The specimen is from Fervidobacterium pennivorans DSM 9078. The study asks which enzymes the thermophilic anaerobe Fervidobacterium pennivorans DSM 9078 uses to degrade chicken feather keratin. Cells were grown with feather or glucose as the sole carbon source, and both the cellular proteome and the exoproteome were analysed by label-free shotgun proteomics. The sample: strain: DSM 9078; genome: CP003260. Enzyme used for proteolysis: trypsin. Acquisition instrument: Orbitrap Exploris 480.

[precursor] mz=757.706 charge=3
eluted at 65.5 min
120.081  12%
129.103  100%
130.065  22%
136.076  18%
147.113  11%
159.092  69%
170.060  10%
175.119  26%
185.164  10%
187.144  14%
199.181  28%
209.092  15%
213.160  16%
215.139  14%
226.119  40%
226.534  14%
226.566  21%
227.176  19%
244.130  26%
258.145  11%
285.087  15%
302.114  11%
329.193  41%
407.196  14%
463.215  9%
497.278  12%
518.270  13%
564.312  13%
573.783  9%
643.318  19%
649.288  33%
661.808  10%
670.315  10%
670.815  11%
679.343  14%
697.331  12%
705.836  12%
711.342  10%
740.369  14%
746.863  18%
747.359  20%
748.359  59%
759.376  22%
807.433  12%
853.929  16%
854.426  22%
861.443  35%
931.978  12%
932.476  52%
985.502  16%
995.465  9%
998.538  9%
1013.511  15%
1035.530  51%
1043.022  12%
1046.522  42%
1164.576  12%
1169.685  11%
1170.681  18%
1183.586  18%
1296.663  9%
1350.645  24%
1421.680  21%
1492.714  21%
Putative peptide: WDSETKEVLHNAIVWQC[Carbamidomethyl]R
Probability correct: 0.99
Theoretical neutral mass: 2270.0902 Da | Protein's organism: Fervidobacterium pennivorans | Precursor neutral mass: 2270.096 Da | Residues whose order the peaks leave open: S3-V8, Q16-C17
Assignments:
120.081  12% [n/a]
129.103  100% [n/a]
130.065  22% [n/a]
136.076  18% [n/a]
147.113  11% [n/a]
159.092  69% [W immonium]
170.060  10% [n/a]
175.119  26% [y1]
185.164  10% [n/a]
187.144  14% [n/a]
199.181  28% [n/a]
209.092  15% [n/a]
213.160  16% [n/a]
215.139  14% [n/a]
226.119  40% [n/a]
226.534  14% [n/a]
226.566  21% [n/a]
227.176  19% [n/a]
244.130  26% [n/a]
258.145  11% [n/a]
285.087  15% [n/a]
302.114  11% [b2]
329.193  41% [n/a]
407.196  14% [n/a]
463.215  9% [y3]
497.278  12% [n/a]
518.270  13% [n/a]
564.312  13% [n/a]
573.783  9% [n/a]
643.318  19% [n/a]
649.288  33% [y4]
661.808  10% [b11-NH3^2+]
670.315  10% [b11^2+]
670.815  11% [b11^2+ 13C]
679.343  14% [n/a]
697.331  12% [b12-NH3^2+]
705.836  12% [b12^2+]
711.342  10% [n/a]
740.369  14% [n/a]
746.863  18% [n/a]
747.359  20% [n/a]
748.359  59% [y5]
759.376  22% [n/a]
807.433  12% [n/a]
853.929  16% [n/a]
854.426  22% [n/a]
861.443  35% [y6]
931.978  12% [n/a]
932.476  52% [y7]
985.502  16% [y16^2+]
995.465  9% [n/a]
998.538  9% [n/a]
1013.511  15% [n/a]
1035.530  51% [n/a]
1043.022  12% [y17^2+]
1046.522  42% [y8]
1164.576  12% [n/a]
1169.685  11% [n/a]
1170.681  18% [n/a]
1183.586  18% [y9]
1296.663  9% [y10]
1350.645  24% [n/a]
1421.680  21% [n/a]
1492.714  21% [n/a]